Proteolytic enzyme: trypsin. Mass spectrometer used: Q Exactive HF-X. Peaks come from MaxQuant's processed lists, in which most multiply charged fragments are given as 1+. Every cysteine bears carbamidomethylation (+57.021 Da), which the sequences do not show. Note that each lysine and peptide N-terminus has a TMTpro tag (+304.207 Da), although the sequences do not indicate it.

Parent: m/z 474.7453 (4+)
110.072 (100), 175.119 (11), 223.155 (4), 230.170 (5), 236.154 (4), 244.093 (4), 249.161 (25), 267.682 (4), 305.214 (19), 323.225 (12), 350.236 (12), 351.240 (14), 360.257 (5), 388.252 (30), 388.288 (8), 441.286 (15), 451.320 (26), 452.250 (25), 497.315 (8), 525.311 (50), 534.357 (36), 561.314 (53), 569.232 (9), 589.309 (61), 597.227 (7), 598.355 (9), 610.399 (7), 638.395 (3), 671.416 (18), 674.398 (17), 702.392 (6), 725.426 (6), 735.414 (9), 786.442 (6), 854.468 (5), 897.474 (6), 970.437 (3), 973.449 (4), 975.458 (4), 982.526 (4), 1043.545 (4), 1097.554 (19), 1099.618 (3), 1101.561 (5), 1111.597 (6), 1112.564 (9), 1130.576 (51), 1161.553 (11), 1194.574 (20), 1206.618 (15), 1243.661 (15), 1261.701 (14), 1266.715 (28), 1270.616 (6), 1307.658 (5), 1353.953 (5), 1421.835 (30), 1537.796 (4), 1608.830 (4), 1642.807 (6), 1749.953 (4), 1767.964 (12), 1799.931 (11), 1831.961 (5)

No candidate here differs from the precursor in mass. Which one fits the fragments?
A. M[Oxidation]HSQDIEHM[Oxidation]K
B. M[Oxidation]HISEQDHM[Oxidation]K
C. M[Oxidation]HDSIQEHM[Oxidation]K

B, that is, M[Oxidation]HISEQDHM[Oxidation]K. b and y ions matched to peaks: 7 for A, 9 for B and 7 for C.

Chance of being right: 99%
Fragment ions: 451.320 y1, 598.355 y2, 735.414 y3, 1194.574 y7, 1307.658 y8, 452.250 b1, 589.309 b2, 702.392 b3, 1161.553 b7, 534.357 y2-CH4SO, 671.416 y3-CH4SO, 786.442 y4-CH4SO, 1043.545 y6-CH4SO, 1130.576 y7-CH4SO, 1243.661 y8-CH4SO, 525.311 b2-CH4SO, 638.395 b3-CH4SO, 725.426 b4-CH4SO, 854.468 b5-CH4SO, 982.526 b6-CH4SO, 1097.554 b7-CH4SO, 561.314 a2, 674.398 a3, 110.072 H immonium, 305.214 intact tag